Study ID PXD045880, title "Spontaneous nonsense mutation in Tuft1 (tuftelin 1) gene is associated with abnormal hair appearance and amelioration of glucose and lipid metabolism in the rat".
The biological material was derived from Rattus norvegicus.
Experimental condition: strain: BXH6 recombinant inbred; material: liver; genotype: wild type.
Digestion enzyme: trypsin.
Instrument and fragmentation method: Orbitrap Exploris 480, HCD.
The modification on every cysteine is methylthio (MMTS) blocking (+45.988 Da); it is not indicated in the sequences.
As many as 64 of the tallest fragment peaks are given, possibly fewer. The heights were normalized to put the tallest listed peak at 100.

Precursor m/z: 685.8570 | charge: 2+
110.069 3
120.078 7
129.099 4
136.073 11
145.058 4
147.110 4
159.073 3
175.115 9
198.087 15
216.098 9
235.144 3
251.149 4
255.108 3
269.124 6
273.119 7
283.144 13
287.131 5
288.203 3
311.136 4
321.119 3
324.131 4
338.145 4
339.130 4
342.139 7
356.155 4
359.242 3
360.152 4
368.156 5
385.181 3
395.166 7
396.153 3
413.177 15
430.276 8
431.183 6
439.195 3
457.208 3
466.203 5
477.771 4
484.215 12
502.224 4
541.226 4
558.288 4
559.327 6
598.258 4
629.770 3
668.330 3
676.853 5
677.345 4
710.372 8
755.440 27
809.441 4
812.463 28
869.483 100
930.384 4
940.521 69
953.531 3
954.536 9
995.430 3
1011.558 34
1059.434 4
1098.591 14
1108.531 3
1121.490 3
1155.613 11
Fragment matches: y2 +IR at 288.20, y3 +A at 359.24, y4 +A at 430.28, y7 +PVE at 755.44, y8 +G at 812.46, y9 +G at 869.48, y10 +A at 940.52, y11 +A at 1011.56, y12 +S at 1098.59, y13 +G at 1155.61, b3 +GSA at 216.10, b4 +G at 273.12, b5 +S at 360.15, b7 +AA at 502.22, b3-18 at 198.09, b4-18 at 255.11, b5-18 at 342.14, b6-18 at 413.18, b7-18 at 484.22, b9-18 at 598.26, precursor-18^2+ at 676.85, precursor-17^2+ at 677.35
Rank 1: GSAGSAAGGPVEAAIR - 0.99
Formula: C56H95N19O21
Error: +3.2 ppm
Explained intensity: 66%
Cleavages seen: 10 of 15
Protein: BolA-like protein 1 (Bola1, A0A8I6AAH7)
Location: 22-37
Protein's organism: Rattus norvegicus